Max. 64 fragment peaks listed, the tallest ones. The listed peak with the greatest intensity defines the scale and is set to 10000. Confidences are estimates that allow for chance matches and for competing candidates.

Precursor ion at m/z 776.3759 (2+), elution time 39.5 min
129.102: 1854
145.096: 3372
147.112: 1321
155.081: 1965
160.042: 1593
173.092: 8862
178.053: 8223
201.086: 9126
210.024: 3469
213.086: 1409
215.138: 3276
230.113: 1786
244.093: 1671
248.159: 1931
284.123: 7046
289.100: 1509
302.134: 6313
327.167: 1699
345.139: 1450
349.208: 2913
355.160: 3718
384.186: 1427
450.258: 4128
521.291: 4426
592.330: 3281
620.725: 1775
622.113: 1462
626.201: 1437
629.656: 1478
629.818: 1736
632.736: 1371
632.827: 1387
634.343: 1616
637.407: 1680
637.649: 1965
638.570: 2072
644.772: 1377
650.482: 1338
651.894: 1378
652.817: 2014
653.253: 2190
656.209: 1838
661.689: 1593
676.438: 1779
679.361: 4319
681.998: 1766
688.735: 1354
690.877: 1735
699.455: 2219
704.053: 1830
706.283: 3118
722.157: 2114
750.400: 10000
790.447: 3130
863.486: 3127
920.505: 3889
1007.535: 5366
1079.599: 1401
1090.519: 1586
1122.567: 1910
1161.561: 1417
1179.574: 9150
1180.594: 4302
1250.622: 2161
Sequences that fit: {"AETAGDSGIASAATTTK": "very high, 99%"}
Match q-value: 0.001 | Protein: Shikimate kinase (aroK, A0QWR0) | Protein's organism: Mycolicibacterium smegmatis | Neutral mass: 1550.737 Da | Order taken from the database: A1-E2
Ions assigned: 147.112 is y1; 248.159 is y2; 349.208 is y3; 450.258 is y4; 521.291 is y5; 592.330 is y6; 679.361 is y7; 750.400 is y8; 863.486 is y9; 920.505 is y10; 1007.535 is y11; 1122.567 is y12; 1179.574 is y13; 1250.622 is y14; 201.086 is b2; 302.134 is b3; 129.102 is y1-H2O; 284.123 is b3-H2O; 355.160 is b4-H2O; 173.092 is a2; 230.113 is internal TAG; 244.093 is internal AGD; 345.139 is internal TAGD

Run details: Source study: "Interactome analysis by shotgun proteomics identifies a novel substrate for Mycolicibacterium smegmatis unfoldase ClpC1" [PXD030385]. The sample was sourced from Mycolicibacterium smegmatis MC2 155. Digested with trypsin. The instrument in this experiment was Q Exactive.